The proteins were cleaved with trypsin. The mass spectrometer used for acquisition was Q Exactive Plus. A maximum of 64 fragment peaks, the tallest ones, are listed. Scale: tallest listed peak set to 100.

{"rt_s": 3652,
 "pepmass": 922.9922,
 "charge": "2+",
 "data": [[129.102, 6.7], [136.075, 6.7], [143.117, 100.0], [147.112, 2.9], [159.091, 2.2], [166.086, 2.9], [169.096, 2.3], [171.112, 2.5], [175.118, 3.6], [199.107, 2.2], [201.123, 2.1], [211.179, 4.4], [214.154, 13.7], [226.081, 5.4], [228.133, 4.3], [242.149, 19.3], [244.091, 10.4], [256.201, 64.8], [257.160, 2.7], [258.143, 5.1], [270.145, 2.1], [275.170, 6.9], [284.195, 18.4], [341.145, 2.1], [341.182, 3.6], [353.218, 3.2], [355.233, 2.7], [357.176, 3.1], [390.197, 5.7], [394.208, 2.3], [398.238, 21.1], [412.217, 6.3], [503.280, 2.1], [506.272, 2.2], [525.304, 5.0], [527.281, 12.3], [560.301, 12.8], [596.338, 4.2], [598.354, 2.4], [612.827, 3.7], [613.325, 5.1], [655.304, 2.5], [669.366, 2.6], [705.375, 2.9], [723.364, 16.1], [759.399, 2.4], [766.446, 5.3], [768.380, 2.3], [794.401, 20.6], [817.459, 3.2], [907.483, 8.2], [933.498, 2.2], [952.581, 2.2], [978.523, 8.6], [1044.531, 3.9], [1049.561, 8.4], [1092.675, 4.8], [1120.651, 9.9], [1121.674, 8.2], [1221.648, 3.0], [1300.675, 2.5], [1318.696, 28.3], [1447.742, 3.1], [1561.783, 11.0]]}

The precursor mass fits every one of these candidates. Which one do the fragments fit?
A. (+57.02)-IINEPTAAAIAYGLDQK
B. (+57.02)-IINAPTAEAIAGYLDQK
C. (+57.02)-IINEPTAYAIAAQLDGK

Pick A, (+57.02)-IINEPTAAAIAYGLDQK. In terms of matched b and y ions, the counts are 18 for A, 13 for B and 11 for C.

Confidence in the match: 90%
Explained peaks:
- a1, 143.117
- a2, 256.201
- y13, 1318.696
- b3, 398.238
- y7, 794.401
- b2, 284.195
- y6, 723.364
- y5, 560.301
- b4, 527.281
- y15, 1561.783
- NE internal, 244.091
- y9, 978.523
- y10, 1049.561
- y8, 907.483
- y2, 275.170
- y1-H2O, 129.102
- imm Y, 136.075
- PTAAA internal, 412.217
- y3, 390.197
- NE-H2O internal, 226.081
- y2-NH3, 258.143
- PTAAAI internal, 525.304
- IN internal, 228.133
- PTAA internal, 341.182
- y14, 1447.742
- INE internal, 357.176
- y12, 1221.648
- y1, 147.112
- y2-H2O, 257.160
- b1, 171.112
- y13-H2O, 1300.675
- PT internal, 199.107
- NEP internal, 341.145
- y4, 503.280
- PTA internal, 270.145